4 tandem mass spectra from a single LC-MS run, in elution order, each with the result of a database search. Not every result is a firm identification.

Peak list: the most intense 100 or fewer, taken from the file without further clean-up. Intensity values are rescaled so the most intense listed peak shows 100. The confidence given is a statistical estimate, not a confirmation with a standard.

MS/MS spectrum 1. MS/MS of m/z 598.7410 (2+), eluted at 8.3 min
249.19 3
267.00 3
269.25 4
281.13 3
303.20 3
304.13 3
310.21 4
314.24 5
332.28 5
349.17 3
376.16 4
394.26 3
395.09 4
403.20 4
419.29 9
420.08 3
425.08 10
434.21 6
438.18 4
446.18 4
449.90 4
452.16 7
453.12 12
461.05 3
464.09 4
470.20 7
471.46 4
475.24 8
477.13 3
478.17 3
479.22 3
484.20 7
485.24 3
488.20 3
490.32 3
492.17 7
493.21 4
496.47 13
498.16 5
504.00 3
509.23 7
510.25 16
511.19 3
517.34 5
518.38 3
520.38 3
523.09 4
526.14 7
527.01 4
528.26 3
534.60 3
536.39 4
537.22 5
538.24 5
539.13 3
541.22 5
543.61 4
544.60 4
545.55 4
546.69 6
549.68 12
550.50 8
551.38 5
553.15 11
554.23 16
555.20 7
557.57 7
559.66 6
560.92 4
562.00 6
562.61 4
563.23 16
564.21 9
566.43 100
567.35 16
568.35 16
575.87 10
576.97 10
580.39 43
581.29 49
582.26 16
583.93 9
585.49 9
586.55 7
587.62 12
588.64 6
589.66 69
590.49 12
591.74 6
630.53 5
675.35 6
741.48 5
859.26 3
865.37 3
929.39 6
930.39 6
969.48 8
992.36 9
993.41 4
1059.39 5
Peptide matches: unknown

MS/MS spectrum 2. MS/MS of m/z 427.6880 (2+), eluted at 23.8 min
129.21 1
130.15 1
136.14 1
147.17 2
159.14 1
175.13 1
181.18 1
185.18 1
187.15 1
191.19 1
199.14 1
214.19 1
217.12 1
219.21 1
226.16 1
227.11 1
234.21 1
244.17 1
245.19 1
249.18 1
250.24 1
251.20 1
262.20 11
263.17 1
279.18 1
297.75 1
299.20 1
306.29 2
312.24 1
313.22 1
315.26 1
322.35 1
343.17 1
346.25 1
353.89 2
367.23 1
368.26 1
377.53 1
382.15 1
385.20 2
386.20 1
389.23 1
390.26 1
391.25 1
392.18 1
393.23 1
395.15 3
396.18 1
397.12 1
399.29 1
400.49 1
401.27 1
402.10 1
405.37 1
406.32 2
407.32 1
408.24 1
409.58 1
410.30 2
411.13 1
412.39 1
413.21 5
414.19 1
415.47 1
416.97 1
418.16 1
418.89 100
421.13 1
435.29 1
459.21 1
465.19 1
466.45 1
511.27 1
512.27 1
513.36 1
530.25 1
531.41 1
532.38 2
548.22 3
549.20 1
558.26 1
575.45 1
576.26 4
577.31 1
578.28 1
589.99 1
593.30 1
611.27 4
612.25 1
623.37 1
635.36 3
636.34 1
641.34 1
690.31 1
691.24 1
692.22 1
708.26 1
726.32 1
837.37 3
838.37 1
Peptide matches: no reliable match

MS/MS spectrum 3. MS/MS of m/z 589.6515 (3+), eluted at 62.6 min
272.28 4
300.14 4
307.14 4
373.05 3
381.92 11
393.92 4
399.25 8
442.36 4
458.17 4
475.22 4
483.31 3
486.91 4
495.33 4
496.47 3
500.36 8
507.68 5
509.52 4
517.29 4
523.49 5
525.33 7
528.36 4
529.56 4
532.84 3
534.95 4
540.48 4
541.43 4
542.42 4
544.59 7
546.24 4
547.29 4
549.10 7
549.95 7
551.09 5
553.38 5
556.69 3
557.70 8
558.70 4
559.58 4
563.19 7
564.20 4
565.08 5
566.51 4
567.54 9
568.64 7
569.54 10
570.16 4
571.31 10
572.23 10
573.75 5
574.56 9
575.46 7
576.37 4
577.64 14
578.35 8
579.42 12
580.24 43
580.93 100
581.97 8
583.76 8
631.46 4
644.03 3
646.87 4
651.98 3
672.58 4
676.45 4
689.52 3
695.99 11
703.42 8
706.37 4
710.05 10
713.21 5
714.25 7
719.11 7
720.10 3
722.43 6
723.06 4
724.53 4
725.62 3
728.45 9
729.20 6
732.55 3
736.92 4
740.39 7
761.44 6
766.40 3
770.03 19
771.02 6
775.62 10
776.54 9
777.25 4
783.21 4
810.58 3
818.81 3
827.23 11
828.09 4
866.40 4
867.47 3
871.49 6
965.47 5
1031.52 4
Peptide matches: no reliable match

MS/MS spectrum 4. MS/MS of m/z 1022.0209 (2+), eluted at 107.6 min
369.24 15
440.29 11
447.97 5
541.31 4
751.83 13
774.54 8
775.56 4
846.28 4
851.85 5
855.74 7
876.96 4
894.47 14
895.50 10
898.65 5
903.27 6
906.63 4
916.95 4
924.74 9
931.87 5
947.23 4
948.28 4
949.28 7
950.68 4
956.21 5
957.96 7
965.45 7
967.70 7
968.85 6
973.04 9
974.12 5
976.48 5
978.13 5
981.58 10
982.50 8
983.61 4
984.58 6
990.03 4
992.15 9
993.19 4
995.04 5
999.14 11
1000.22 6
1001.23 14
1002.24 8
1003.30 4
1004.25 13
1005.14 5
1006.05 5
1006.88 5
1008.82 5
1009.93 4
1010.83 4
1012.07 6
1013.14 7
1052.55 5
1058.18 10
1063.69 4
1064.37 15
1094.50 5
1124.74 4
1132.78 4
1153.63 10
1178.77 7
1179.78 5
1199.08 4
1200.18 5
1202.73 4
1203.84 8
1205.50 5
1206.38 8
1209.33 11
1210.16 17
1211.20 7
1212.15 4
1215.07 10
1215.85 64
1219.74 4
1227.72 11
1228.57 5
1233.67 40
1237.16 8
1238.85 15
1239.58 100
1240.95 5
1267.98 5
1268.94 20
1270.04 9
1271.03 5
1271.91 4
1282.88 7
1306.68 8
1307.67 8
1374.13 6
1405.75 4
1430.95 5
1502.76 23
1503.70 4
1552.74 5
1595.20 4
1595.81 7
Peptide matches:
1. IPC[+57.0215]GLPPTIANGDFISTNR	35%
2. something unlisted	65%
Assigned peaks: y10 = 1094.50, y13 = 1405.75, y14 = 1502.76, y14²⁺ = 751.83, b5 = 541.31, b13 = 1306.68, b13 M+1 = 1307.67, y14 M+1 = 1503.70

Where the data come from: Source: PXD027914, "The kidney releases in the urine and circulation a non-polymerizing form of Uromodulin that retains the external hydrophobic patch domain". This sample is of Homo sapiens origin. Conditions of this sample: method: Orbitrap Fusion Lumos, trypsin digest, CID. Proteolysis was carried out with trypsin. Precursors were fragmented using CID. Low-resolution MS/MS; allow 0.5 m/z on fragment masses.